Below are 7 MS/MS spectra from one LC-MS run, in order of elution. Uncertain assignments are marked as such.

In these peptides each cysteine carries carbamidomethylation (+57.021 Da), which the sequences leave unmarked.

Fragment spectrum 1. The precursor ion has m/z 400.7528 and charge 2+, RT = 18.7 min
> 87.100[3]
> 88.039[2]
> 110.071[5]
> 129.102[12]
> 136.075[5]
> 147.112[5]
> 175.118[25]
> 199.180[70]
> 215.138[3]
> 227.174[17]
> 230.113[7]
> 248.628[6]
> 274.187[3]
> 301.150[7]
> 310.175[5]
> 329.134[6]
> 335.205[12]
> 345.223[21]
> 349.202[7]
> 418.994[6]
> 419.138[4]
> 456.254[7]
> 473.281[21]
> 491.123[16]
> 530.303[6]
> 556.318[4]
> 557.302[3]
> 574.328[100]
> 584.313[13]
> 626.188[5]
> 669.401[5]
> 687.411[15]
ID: LLTQAVR - 0.99
Modified residues: none
Intensity explained: 75%
Bonds covered: 6 of 6
Ion assignments: 574.328 y5+; 199.180 a2+; 175.118 y1+; 345.223 y3+; 473.281 y4+; 227.174 b2+; 687.411 y6+; 335.205 y6-H2O++; 456.254 y4-NH3+; 301.150 int TQA; 230.113 int TQ; 669.401 y6-H2O+; 556.318 y5-H2O+; 215.138 int LT; 274.187 y2+; 557.302 y5-NH3+

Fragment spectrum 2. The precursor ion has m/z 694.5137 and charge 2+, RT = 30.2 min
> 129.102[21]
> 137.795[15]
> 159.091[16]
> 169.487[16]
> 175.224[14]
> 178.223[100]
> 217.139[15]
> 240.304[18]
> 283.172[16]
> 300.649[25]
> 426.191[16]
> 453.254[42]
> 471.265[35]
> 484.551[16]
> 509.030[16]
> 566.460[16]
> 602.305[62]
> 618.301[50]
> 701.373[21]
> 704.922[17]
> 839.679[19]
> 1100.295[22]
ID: unknown

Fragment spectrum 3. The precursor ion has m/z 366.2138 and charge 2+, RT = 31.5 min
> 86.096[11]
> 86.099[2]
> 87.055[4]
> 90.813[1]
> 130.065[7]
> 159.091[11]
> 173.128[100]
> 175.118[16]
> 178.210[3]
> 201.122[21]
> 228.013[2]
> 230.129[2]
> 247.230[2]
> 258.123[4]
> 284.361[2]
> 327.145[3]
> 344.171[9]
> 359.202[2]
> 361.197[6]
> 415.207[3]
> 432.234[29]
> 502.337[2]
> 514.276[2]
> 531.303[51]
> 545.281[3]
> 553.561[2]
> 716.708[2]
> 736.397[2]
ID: no reliable match

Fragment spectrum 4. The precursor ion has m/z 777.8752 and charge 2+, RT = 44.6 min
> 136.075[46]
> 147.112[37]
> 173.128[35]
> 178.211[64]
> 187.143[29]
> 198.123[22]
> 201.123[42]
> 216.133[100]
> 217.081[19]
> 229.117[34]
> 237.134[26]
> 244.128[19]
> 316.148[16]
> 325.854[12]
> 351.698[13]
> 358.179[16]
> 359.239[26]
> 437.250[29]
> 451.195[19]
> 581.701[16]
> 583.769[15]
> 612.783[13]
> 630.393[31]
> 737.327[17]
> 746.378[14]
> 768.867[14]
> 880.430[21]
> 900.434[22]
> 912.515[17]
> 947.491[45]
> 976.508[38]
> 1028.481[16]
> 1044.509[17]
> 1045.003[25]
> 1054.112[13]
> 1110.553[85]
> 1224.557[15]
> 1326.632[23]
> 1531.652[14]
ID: unassigned

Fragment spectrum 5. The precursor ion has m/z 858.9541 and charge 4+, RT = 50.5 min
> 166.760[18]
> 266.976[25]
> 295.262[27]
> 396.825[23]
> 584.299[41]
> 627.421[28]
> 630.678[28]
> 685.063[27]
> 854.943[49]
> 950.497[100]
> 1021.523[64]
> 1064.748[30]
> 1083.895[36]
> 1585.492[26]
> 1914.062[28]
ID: unknown

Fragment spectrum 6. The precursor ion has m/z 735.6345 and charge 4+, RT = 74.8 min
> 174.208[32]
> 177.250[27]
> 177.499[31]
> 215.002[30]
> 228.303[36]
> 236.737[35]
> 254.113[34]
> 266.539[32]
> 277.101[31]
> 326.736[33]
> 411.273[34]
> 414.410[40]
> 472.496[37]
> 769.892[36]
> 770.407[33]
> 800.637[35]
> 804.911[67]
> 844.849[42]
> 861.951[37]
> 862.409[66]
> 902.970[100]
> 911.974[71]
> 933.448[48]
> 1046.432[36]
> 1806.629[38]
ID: YLERFEDRVVMVALTLAAGDTELAEK - 0.60 or other - 0.40
Ion assignments: 902.970 b15-H2O++; 911.974 b15++; 804.911 b13++; 862.409 y8+; 933.448 y9+

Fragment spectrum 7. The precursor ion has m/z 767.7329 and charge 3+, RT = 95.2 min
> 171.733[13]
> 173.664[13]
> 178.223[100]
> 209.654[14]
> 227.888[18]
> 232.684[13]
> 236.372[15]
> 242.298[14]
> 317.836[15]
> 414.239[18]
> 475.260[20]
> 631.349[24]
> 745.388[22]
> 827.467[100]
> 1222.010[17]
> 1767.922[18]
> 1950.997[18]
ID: AGLVDLVMDAFADGVPVGVVSGGR - 0.60 or other - 0.40
Ion assignments: 827.467 y9+; 631.349 y7+; 475.260 y5+; 414.239 y9++

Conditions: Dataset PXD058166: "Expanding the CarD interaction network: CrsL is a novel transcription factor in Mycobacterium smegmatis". The sample analysed here came from Mycolicibacterium smegmatis. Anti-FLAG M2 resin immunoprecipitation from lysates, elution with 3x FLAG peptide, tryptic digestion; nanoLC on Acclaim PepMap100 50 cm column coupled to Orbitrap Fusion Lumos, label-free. Experimental condition: material: cells; genotype: ApeB-FLAG; treatment: anhydrotetracycline induction; dose: 10 ng/mL anhydrotetracycline; time: stationary phase (24 h); medium: Middlebrook 7H9 with 0.2% glycerol and 0.05% Tween 80; extract: anti-FLAG immunoprecipitation eluate. Proteolysis: trypsin. Spectra were recorded on Orbitrap Fusion Lumos using HCD fragmentation.